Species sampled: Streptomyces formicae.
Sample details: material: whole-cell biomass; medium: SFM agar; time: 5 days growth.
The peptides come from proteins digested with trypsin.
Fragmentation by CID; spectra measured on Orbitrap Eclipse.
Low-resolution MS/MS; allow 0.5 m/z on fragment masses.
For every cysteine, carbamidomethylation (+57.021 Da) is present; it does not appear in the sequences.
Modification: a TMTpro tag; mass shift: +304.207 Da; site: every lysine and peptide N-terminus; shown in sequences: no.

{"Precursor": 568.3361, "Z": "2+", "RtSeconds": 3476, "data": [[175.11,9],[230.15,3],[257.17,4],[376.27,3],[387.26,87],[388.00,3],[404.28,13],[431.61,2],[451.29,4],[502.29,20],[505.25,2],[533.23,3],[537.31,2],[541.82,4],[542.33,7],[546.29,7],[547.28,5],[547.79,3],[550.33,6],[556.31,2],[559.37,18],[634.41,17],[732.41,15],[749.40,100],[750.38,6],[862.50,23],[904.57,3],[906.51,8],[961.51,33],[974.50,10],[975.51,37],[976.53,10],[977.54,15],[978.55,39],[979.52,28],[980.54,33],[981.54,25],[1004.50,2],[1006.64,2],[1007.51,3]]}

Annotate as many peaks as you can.
749.40  b4
387.26  y3
961.51  b6
862.50  b5
502.29  y4
559.37  parent-H2O++
634.41  b3
732.41  y6
404.28  b1
175.11  y1
750.38  b4 iso1
257.17  y2-NH3
376.27  a1
505.25  b2

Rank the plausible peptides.
VTEDLVR
Probability: 0.99

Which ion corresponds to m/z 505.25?
The ion at m/z 505.25 is b2, corresponding to the first 2 residues (VT), charge 1+.

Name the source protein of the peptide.
UDP-N-acetylmuramoylalanine--D-glutamate ligase (murD, A0A291Q6L4), residues 233 to 239.

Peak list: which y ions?
y1, y3, y4 and y6.